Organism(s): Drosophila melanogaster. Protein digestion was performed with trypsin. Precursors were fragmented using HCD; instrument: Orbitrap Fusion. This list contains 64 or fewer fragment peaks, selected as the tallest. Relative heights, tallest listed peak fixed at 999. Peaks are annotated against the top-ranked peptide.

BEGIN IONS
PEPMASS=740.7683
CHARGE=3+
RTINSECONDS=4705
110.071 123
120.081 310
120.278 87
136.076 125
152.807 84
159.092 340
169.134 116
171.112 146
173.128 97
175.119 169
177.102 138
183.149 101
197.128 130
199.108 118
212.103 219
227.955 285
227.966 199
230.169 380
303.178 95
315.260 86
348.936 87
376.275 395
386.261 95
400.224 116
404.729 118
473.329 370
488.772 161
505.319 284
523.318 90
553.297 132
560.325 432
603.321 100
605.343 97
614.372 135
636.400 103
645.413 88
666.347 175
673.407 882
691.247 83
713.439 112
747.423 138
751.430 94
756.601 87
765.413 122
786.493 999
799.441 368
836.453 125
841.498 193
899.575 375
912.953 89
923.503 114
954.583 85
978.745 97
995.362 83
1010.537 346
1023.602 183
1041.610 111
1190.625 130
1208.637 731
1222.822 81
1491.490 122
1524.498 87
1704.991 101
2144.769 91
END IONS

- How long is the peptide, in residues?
  19 residues in total.

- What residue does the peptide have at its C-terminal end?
  Arginine, R.

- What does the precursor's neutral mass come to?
  Neutral mass: 2219.283 Da; formula: (m/z − 1.00728) × 3.

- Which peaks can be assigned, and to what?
  175.119: y1; 603.321: y5; 799.441: y7; 400.224: y7²⁺; 1010.537: y9; 1208.637: y11; 560.325: b4; 673.407: b5; 786.493: b6; 899.575: b7; 1190.625: y11-H2O; 645.413: a5; 230.169: intact tag

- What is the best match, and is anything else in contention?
  [TMT6plex]-TASALLLLPTPNPVQTQAR
Conf.: secure

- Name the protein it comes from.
  Protein purity of essence (poe, Q9VLT5), residues 2655 to 2673.

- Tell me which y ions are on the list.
  y1, y5, y7, y9 and y11.

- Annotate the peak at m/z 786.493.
  That's b6 at m/z 786.493, in other words the first 6 residues (TASALL), charge 1+.

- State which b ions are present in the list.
  b4, b5, b6 and b7.